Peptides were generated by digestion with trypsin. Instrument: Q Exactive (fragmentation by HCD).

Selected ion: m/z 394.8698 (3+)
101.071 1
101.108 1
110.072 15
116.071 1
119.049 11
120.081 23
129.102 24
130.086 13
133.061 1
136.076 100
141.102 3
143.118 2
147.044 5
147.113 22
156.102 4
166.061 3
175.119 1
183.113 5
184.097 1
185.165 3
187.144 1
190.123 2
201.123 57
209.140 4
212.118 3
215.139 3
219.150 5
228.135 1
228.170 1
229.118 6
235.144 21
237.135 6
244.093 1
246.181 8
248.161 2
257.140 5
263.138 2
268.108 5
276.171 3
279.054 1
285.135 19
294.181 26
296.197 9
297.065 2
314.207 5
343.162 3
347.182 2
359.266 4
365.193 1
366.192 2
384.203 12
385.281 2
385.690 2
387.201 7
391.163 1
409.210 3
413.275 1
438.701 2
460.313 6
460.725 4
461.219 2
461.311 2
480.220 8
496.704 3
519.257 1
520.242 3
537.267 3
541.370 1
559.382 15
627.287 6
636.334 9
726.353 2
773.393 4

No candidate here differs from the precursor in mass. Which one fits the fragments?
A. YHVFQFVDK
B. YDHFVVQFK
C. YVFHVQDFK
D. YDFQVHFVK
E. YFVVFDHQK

YVFHVQDFK, listed as C. Count the b and y ions that match: 2 for A, 2 for B, 8 for C, 2 for D and 3 for E.

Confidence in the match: very strong
Ion assignments: 101.071 (immonium Q); 101.108 (immonium K); 110.072 (immonium H); 120.081 (immonium F); 129.102 (y1-H2O); 130.086 (y1-NH3); 136.076 (immonium Y); 147.113 (y1); 209.140 (int. HV-CO); 228.135 (int. VQ); 235.144 (a2); 237.135 (int. HV); 244.093 (int. QD); 257.140 (int. FH-CO); 263.138 (b2); 276.171 (y2-H2O); 285.135 (int. FH); 294.181 (y2); 343.162 (int. VQD); 365.193 (int. HVQ); 384.203 (int. VFH); 387.201 (y6++); 391.163 (int. QDF); 409.210 (y3); 480.220 (int. HVQD); 519.257 (y4-H2O); 520.242 (y4-NH3); 537.267 (y4); 636.334 (y5); 773.393 (y6)